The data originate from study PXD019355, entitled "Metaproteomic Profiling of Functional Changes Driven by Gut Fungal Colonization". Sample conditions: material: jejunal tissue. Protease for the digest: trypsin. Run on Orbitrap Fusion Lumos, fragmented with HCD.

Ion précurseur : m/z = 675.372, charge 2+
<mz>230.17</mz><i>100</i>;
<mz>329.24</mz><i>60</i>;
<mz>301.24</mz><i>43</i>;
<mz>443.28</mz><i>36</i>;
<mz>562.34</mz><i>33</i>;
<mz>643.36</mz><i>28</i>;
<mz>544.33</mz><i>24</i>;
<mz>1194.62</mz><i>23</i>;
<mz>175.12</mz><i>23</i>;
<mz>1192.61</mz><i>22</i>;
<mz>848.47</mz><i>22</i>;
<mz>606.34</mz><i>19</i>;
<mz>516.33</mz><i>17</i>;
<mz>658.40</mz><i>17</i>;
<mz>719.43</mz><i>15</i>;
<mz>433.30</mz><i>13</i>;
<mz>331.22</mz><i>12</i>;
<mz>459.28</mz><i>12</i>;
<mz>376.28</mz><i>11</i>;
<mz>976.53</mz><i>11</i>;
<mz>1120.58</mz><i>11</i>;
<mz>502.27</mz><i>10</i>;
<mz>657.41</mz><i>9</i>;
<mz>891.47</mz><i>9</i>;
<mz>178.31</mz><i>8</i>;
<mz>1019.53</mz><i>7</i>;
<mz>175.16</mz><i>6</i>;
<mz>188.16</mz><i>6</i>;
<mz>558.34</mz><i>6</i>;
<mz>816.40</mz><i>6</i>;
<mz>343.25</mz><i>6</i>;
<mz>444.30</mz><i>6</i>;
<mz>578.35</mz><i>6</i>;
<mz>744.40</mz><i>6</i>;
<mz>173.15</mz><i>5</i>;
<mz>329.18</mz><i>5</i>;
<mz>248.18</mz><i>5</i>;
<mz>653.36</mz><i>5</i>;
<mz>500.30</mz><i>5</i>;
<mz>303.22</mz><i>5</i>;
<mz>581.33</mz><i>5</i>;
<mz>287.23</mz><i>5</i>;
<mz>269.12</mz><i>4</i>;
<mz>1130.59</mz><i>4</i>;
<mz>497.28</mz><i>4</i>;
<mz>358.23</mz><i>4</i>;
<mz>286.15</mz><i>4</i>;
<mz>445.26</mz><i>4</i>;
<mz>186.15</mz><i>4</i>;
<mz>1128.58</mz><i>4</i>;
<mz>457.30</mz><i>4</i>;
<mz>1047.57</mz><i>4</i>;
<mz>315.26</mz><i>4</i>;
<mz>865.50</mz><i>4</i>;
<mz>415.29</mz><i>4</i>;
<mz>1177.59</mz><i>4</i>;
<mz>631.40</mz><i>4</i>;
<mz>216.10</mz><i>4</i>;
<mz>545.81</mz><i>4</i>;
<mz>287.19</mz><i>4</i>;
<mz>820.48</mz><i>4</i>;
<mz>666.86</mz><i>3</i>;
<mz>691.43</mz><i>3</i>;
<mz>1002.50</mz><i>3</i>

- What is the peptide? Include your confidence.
  [+229.1629]-TQFLEQAQR, probability 99%

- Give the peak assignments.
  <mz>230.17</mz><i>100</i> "intact tag";
<mz>329.24</mz><i>60</i> "?";
<mz>301.24</mz><i>43</i> "?";
<mz>443.28</mz><i>36</i> "?";
<mz>562.34</mz><i>33</i> "?";
<mz>643.36</mz><i>28</i> "?";
<mz>544.33</mz><i>24</i> "?";
<mz>1194.62</mz><i>23</i> "?";
<mz>175.12</mz><i>23</i> "y1";
<mz>1192.61</mz><i>22</i> "?";
<mz>848.47</mz><i>22</i> "b5";
<mz>606.34</mz><i>19</i> "b3";
<mz>516.33</mz><i>17</i> "?";
<mz>658.40</mz><i>17</i> "?";
<mz>719.43</mz><i>15</i> "b4";
<mz>433.30</mz><i>13</i> "?";
<mz>331.22</mz><i>12</i> "b1";
<mz>459.28</mz><i>12</i> "b2";
<mz>376.28</mz><i>11</i> "?";
<mz>976.53</mz><i>11</i> "b6";
<mz>1120.58</mz><i>11</i> "?";
<mz>502.27</mz><i>10</i> "y4";
<mz>657.41</mz><i>9</i> "?";
<mz>891.47</mz><i>9</i> "y7";
<mz>178.31</mz><i>8</i> "?";
<mz>1019.53</mz><i>7</i> "y8";
<mz>175.16</mz><i>6</i> "?";
<mz>188.16</mz><i>6</i> "?";
<mz>558.34</mz><i>6</i> "?";
<mz>816.40</mz><i>6</i> "?";
<mz>343.25</mz><i>6</i> "?";
<mz>444.30</mz><i>6</i> "?";
<mz>578.35</mz><i>6</i> "a3";
<mz>744.40</mz><i>6</i> "y6";
<mz>173.15</mz><i>5</i> "?";
<mz>329.18</mz><i>5</i> "?";
<mz>248.18</mz><i>5</i> "?";
<mz>653.36</mz><i>5</i> "?";
<mz>500.30</mz><i>5</i> "?";
<mz>303.22</mz><i>5</i> "a1";
<mz>581.33</mz><i>5</i> "?";
<mz>287.23</mz><i>5</i> "?";
<mz>269.12</mz><i>4</i> "?";
<mz>1130.59</mz><i>4</i> "?";
<mz>497.28</mz><i>4</i> "?";
<mz>358.23</mz><i>4</i> "?";
<mz>286.15</mz><i>4</i> "y2-17";
<mz>445.26</mz><i>4</i> "?";
<mz>186.15</mz><i>4</i> "?";
<mz>1128.58</mz><i>4</i> "?";
<mz>457.30</mz><i>4</i> "?";
<mz>1047.57</mz><i>4</i> "b7";
<mz>315.26</mz><i>4</i> "?";
<mz>865.50</mz><i>4</i> "?";
<mz>415.29</mz><i>4</i> "?";
<mz>1177.59</mz><i>4</i> "?";
<mz>631.40</mz><i>4</i> "?";
<mz>216.10</mz><i>4</i> "?";
<mz>545.81</mz><i>4</i> "?";
<mz>287.19</mz><i>4</i> "?";
<mz>820.48</mz><i>4</i> "a5";
<mz>666.86</mz><i>3</i> "prec-17(2+)";
<mz>691.43</mz><i>3</i> "a4";
<mz>1002.50</mz><i>3</i> "y8-17"

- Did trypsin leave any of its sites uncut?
  No missed cleavages.

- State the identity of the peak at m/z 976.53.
  m/z 976.53 corresponds to b6, i.e. the first 6 residues (TQFLEQ), charge 1+.

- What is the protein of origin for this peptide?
  Sterol O-acyltransferase 2 (Soat2, O88908), residues 49 to 57.

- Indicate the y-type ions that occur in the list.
  y1, y4, y6, y7 and y8.